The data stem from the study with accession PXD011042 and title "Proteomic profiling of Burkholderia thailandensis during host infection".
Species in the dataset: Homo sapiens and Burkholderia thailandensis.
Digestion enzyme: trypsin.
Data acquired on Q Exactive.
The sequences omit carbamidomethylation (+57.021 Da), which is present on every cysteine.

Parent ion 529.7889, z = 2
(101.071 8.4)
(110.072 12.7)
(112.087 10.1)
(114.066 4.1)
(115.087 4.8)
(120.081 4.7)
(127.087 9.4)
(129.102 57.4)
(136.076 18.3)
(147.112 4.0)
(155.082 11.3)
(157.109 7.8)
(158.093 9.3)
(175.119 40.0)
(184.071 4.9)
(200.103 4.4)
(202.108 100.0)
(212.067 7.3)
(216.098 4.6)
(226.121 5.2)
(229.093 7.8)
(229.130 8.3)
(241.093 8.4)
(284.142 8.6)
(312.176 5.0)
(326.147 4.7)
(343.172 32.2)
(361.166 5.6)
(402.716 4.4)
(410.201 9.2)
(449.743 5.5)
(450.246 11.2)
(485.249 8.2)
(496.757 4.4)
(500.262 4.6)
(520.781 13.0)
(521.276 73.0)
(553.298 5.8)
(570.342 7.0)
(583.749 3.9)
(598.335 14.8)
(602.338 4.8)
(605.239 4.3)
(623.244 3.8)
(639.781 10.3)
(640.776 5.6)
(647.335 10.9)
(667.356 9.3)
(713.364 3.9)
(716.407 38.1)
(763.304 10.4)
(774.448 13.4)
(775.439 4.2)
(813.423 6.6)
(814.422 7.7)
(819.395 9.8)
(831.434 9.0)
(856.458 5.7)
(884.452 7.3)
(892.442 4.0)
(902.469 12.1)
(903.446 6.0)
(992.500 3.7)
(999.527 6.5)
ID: RADAALSQAR (0.99)
Elemental formula: C42H75N17O15
Error: +0.4 ppm
Matched intensity: 40%
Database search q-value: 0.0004
Source protein: DUF541 domain-containing protein (C7S16_2573, A0AAW9CZE8)
Location: 81-90
Organism: Burkholderia thailandensis
Order not fixed by the main ion series: S7-Q8
Explained peaks: Imm-Q at 101.071, Imm-R-17 at 112.087, y1-18 at 157.109, y1-17 at 158.093, y1 at 175.119, y2-17 at 229.130, b3-17 at 326.147, b3 at 343.172, b5 at 485.249, precursor-18^2 at 520.781, precursor-17^2 at 521.276, b6 at 598.335, b7-18 at 667.356, y7 at 716.407, b8 at 813.423, y8 at 831.434, b9 at 884.452, y9 at 902.469